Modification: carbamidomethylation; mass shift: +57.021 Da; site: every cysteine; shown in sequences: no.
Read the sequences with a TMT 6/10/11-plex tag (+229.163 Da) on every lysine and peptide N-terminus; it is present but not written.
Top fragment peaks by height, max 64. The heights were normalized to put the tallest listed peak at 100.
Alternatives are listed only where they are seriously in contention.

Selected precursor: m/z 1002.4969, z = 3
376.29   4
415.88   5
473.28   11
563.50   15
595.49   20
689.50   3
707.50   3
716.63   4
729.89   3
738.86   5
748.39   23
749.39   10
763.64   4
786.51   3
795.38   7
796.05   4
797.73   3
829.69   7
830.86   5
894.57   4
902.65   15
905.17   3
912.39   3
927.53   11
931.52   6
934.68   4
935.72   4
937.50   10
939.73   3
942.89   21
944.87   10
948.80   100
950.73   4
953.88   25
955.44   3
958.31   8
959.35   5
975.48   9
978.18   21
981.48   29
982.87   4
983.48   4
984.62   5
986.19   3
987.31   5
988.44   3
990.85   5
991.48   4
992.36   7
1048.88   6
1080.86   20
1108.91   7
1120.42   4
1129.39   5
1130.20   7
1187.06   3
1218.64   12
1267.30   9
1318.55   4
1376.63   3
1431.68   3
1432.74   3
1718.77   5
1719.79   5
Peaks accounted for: y1 376.29; b3++ 415.88; b2 473.28; b6++ 595.49; b8++ 689.50; y11-H3PO4++ 716.63; b9++ 738.86; y4 748.39; y4 M+1 749.39; b10++ 795.38; b12-H3PO4++ 894.57; b4 927.53; y16-H3PO4++ 990.85; y7 991.48; b16-H3PO4++ 1080.86; y18++ 1267.30; y10-H3PO4 1318.55; y11-H3PO4 1431.68; y11-H3PO4 M+1 1432.74; y14-H3PO4 1718.77; y14-H3PO4 M+1 1719.79
Proposed peptide: QDKPM[Oxidation]DTSVLS[Phospho]EEGGEPFQK
Probability correct: 90%
Alternatives: QDKPM[Oxidation]DTS[Phospho]VLSEEGGEPFQK 5%
Theoretical neutral mass: 3004.4709 Da; Error: -0.7 ppm; Species: Homo sapiens; Precursor neutral mass: 3004.469 Da; Order not fixed by the main ion series: Q1-D2, M5-D6, T7-S8, S11-E13, G14-E16, P17-Q19

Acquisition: Material from Homo sapiens was analysed. Sample conditions: strain: HEK293T; material: cells; extract: phosphopeptide enrichment (Fe-NTA); fraction: 5. Digestion enzyme: trypsin. Precursors were fragmented using CID; instrument: Orbitrap Fusion Lumos. Low-resolution MS/MS; allow 0.5 m/z on fragment masses.